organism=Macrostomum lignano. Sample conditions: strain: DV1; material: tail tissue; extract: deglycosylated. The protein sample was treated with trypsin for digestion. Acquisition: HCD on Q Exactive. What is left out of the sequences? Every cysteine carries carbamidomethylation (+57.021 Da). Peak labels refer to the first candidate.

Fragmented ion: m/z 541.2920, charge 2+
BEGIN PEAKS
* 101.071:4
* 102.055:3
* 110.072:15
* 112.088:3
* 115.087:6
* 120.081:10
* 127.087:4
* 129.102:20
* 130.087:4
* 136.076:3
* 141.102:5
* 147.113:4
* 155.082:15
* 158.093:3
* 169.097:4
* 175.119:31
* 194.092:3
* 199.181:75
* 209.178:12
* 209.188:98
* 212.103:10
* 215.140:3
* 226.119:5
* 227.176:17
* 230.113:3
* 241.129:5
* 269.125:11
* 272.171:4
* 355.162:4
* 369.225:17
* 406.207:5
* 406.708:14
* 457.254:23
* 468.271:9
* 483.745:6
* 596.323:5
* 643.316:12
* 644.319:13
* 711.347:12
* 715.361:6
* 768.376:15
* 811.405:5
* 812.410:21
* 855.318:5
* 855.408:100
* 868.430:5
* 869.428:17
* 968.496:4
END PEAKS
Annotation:
175.119  y1
468.271  y4
768.376  y8
855.408  y9
968.496  y10
227.176  b2
158.093  y1-NH3
199.181  a2
102.055  imm. E
110.072  imm. H
112.088  imm. R-NH3
What it could be:
1. IISGGGEGHVR - almost certain
Chemical formula: C45H76N16O15; Matched intensity: 41%; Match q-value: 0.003; Precursor neutral mass: 1080.569 Da; Order taken from the database: G4-E7, G8-V10